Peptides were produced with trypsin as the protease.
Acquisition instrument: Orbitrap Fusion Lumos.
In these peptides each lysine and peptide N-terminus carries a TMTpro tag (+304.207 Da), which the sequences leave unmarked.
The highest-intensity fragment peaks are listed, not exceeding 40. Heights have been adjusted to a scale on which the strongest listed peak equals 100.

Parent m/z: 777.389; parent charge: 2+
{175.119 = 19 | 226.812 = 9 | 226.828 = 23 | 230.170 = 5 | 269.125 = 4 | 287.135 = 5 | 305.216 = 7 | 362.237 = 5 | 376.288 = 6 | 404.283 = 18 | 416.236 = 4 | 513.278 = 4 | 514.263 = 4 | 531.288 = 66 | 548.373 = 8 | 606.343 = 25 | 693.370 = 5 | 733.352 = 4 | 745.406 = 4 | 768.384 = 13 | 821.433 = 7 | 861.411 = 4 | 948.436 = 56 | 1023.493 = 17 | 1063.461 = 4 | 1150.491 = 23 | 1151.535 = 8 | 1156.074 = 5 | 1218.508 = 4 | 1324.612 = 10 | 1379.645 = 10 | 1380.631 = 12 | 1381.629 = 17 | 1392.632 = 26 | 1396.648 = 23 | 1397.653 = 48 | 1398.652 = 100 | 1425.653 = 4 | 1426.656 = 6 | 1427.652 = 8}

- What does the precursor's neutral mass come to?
  Result 1552.763 Da; calc: (m/z − 1.00728) × 2.

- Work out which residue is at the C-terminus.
  R, arginine.

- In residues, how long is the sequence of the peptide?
  Residues: 11.

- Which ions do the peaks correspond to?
  - 175.119: y1
- 287.135: y2-NH3
- 305.216: whole tag
- 376.288: a1
- 404.283: b1
- 513.278: y4-H2O
- 514.263: y4-NH3
- 531.288: y4
- 606.343: b3
- 693.370: b4
- 733.352: y6
- 768.384: p-H2O^2
- 821.433: b5
- 861.411: y7
- 948.436: y8
- 1023.493: b7
- 1063.461: y9
- 1150.491: y10
- 1151.535: b8
- 1379.645: b10

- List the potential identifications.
  VSDSQSDQVER (confidence 0.99)